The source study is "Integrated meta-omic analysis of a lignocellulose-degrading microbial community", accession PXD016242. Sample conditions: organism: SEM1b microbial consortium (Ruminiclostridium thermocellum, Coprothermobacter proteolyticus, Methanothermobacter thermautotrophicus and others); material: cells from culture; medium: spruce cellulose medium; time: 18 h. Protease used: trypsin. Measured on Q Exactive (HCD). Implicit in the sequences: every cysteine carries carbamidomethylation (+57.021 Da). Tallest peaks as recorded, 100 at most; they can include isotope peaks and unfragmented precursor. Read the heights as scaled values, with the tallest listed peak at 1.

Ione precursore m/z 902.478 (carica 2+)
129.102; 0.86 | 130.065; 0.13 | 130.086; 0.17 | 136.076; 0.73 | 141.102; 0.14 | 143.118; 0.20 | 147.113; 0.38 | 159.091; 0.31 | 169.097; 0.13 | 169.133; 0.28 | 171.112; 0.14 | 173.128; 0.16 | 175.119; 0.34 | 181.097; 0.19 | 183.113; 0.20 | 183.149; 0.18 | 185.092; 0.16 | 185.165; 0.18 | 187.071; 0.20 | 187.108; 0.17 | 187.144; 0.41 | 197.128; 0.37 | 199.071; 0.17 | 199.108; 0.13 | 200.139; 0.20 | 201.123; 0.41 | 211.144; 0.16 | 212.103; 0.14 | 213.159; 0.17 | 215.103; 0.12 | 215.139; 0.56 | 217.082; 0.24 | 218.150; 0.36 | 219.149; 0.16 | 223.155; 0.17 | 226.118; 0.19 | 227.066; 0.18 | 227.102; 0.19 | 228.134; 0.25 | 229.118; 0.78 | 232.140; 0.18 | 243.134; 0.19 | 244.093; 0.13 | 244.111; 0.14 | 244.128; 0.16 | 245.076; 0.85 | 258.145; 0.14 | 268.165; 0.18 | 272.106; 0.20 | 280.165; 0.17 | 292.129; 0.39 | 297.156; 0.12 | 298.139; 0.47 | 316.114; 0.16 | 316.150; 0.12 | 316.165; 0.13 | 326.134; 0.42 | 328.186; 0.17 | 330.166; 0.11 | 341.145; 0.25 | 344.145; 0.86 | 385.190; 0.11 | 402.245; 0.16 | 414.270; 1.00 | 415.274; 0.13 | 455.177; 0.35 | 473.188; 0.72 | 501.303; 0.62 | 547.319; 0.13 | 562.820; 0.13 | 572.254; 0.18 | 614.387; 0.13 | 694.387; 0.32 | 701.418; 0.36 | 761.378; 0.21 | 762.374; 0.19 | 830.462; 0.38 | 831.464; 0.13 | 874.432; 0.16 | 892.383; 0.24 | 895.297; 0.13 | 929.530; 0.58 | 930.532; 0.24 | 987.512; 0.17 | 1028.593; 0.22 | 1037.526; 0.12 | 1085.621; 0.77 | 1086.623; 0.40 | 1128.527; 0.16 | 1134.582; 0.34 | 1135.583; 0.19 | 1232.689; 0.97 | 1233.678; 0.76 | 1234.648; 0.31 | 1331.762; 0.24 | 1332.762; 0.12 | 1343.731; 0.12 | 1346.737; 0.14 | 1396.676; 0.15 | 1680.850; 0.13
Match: EDVEVFGVVESISPVAK
Assignment confidence: 0.90
Not ruled out: none
Modifications: none | Theoretical neutral mass: 1802.9302 Da | Intensity explained: 47% | Backbone bonds with an ion: 14 of 16 | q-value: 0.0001 | Protein: Efflux transporter, RND family, MFP subunit (Cthe_1762, A3DGA4) | Location: 289-305 | Species: Acetivibrio thermocellus
Fragment matches: 129.102 = y1-H2O | 130.086 = y1-NH3 | 147.113 = y1 | 200.139 = y2-H2O | 201.123 = y2-NH3 | 217.082 = a2 | 218.150 = y2 | 227.066 = b2-H2O | 245.076 = b2 | 268.165 = PVA internal | 316.150 = a3 | 326.134 = b3-H2O | 328.186 = VEV internal | 330.166 = ESI internal | 344.145 = b3 | 414.270 = y4 | 415.274 = y4 M+1 | 455.177 = b4-H2O | 473.188 = b4 | 501.303 = y5 | 572.254 = b5 | 614.387 = y6 | 701.418 = y7 | 830.462 = y8 | 831.464 = y8 M+1 | 929.530 = y9 | 930.532 = y9 M+1 | 1028.593 = y10 | 1085.621 = y11 | 1086.623 = y11 M+1 | 1232.689 = y12 | 1331.762 = y13 | 1332.762 = y13 M+1